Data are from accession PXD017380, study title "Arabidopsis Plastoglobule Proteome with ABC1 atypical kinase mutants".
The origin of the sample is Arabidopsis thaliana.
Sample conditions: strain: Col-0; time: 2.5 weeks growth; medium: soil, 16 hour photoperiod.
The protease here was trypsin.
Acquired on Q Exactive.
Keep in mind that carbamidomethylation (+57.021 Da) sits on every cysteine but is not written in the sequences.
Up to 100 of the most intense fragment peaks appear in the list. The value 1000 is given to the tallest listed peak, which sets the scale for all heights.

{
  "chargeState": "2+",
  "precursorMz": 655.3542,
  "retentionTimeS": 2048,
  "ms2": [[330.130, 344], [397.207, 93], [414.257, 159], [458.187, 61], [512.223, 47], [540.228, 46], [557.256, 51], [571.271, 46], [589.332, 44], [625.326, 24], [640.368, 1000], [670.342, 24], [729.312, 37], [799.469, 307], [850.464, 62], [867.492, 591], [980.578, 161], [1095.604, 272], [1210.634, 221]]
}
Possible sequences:
1. VDDLNLPEIGPK, firm
PTMs: none; Theoretical neutral mass: 1308.6925 Da; Share of listed intensity explained: 81%; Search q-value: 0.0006; Measured neutral mass: 1308.694 Da; Residues the ladder does not order: P7-K12
Ion assignments:
* 640.37 = y6
* 867.49 = y8
* 980.58 = y9
* 1095.60 = y10
* 1210.63 = y11
* 330.13 = b3
* 557.26 = b5
* 670.34 = b6
* 850.46 = y8-NH3
* 540.23 = b5-NH3
* 397.21 = internal PEIG
* 458.19 = internal DDLN